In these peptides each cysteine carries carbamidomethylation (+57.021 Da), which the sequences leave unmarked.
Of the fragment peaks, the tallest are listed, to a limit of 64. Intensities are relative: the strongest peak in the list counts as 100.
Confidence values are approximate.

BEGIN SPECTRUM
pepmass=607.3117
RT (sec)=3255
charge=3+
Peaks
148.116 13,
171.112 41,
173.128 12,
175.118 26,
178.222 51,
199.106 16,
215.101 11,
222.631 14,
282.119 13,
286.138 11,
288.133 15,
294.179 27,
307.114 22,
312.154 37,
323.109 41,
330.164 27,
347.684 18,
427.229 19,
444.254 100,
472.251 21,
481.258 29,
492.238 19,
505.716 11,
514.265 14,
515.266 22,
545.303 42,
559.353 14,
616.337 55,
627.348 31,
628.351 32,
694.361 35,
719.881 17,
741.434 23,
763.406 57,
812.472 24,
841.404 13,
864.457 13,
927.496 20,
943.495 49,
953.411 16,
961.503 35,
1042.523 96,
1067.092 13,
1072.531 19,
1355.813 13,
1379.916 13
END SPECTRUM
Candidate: ISELTWEPTFATPATR - secure
Modifications: none | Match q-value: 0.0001 | From protein: Propane 2-monooxygenase, hydroxylase component large subunit (mimA, A0QTU8) | Protein's organism: Mycolicibacterium smegmatis | Precursor neutral mass: 1818.913 Da | Order taken from the database: I1-E3, L4-E7, P13-T15
Annotated peaks:
- 171.11: PT-28 internal
- 173.13: a2
- 175.12: y1
- 199.11: PT internal
- 222.63: y4^2
- 288.13: TW internal
- 312.15: b3-18
- 330.16: b3
- 427.23: y4-17
- 444.25: y4
- 472.25: y9-18^2
- 481.26: y9^2
- 545.30: y5
- 616.34: y6
- 763.41: y7
- 841.40: b7-18
- 864.46: y8
- 943.50: y9-18
- 961.50: y9
- 1072.53: y10-18

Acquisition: The sample was sourced from Mycolicibacterium smegmatis. Protease used: trypsin. Instrument: Orbitrap Fusion Lumos, HCD.